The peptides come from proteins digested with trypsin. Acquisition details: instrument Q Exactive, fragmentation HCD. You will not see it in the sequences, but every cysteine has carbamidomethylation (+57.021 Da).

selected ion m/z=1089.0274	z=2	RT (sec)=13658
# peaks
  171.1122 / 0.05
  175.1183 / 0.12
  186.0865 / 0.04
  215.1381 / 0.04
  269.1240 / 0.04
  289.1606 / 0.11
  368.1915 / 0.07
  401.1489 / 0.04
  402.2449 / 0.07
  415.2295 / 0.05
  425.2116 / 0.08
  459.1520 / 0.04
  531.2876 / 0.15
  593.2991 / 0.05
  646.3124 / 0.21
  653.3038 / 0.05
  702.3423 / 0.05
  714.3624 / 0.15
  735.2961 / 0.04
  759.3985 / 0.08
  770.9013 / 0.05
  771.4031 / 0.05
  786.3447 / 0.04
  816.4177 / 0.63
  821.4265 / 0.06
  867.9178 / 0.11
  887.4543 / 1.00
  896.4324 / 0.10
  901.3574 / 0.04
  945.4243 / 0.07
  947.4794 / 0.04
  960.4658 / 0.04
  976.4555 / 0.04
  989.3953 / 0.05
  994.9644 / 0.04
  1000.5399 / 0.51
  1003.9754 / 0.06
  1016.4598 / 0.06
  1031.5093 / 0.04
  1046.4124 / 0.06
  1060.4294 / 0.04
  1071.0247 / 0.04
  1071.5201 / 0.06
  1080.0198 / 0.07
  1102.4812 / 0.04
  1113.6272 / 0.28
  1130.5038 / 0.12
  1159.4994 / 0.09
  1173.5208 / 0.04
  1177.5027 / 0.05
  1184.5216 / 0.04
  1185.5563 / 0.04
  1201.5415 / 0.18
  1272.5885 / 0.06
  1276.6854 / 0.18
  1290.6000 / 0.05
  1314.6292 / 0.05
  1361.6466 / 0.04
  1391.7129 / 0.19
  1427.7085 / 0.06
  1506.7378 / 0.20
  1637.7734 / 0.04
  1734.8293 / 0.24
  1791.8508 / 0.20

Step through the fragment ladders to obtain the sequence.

For precursor m/z 1089.0274 and charge 2+: neutral mass 2176.040 Da.

y ladder, starting at 19.018 for water plus a proton, read from the C-terminus:
y1 175.1183: +156.1005 = R
y2 289.1606: +114.0423 = N
y3 402.2449: +113.0843 = L/I
y4 531.2876: +129.0427 = E
y5 646.3124: +115.0248 = D
y6 759.3985: +113.0861 = L/I
y7 816.4177: +57.0192 = G
y8 887.4543: +71.0366 = A
y9 1000.5399: +113.0856 = L/I
y10 1113.6272: +113.0873 = L/I
y11 1276.6854: +163.0582 = Y
y12 1391.7129: +115.0275 = D
y13 1506.7378: +115.0249 = D
y14 1637.7734: +131.0356 = M
y15 1734.8293: +97.0559 = P
y16 1791.8508: +57.0215 = G
The last y ion falls 385.20 short of MH+, which corresponds to residues not identified by this step

b series from the N-terminal end, starting value H+ (1.007):
b2 171.1122: +170.1049 = possibly A + V, or G + L/I (order not shown)
b? 786.3447: +615.2325 = residues not identified by this step
b? 1290.6000: +504.2553 = residues not identified by this step
b? 1361.6466: +71.0466 = A

Given the precursor mass, the b ion at 171.1122 and the y ion at 1791.8508 break bonds that are 215.09 apart: possibly N + T, or Q + S (order not shown)

From these steps alone: [170.1049 Da][215.09 Da]GPMDDYLLAGLDELNR. L = Leu or Ile.

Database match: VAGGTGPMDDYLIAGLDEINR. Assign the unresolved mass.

Gap 170.1049 -> VA (170.106)
Gap 215.09 -> GGT (215.091)
Whole peptide: calculated 2176.047 Da, measured 2176.040.

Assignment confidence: secure
Fragment ions: 175.1183: y1; 289.1606: y2; 402.2449: y3; 531.2876: y4; 646.3124: y5; 759.3985: y6; 816.4177: y7; 887.4543: y8; 1000.5399: y9; 1113.6272: y10; 1276.6854: y11; 1391.7129: y12; 1506.7378: y13; 1637.7734: y14; 1734.8293: y15; 867.9178: y15(2+); 1791.8508: y16; 896.4324: y16(2+); 1003.9754: y19(2+); 171.1122: b2; 786.3447: b9; 1290.6000: b13; 1361.6466: b14; 994.9644: y19-H2O(2+); 368.1915: b5-H2O; 425.2116: b6-H2O; 653.3038: b8-H2O; 1046.4124: b11-H2O; 1159.4994: b12-H2O; 1272.5885: b13-H2O; 1080.0198: prec-H2O(2+); 186.0865: int AGG; 401.1489: int GPMD; 459.1520: int PMDD; 735.2961: int PMDDYL